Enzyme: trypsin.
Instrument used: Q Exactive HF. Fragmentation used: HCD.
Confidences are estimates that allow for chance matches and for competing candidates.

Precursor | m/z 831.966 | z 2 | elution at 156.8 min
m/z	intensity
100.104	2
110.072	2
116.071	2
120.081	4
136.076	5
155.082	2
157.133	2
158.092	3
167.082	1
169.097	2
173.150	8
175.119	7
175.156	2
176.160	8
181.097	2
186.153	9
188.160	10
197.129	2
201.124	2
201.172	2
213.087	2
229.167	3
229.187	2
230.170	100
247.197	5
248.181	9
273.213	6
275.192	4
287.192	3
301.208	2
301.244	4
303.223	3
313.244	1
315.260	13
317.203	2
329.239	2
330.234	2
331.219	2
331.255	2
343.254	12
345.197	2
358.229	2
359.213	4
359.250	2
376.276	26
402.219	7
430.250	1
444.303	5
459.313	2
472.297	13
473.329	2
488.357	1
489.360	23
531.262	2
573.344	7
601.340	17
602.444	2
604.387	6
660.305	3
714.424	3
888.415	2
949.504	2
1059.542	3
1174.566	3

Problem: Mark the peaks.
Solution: {"y1": 376.276, "y2": 489.360, "y3": 604.387, "y6": 949.504, "b1": 343.254, "b2": 472.297, "b3": 601.340, "b4": 714.424, "b7": 1059.542, "b8": 1174.566, "y1-NH3": 359.250, "a1": 315.260, "a2": 444.303, "a3": 573.344, "intact tag": 230.170}

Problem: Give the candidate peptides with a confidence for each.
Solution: {"(tmt)-IEEITEDDLK(tmt)": "firm"}

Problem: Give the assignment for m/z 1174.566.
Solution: What appears at m/z 1174.566 is b8, namely the first 8 residues (IEEITEDD), charge 1+.

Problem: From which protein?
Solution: MSP domain-containing protein (EHUX00137_LOCUS15497, A0A7S3S7A6), residues 161 to 170.

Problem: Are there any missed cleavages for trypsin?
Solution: Count: 0.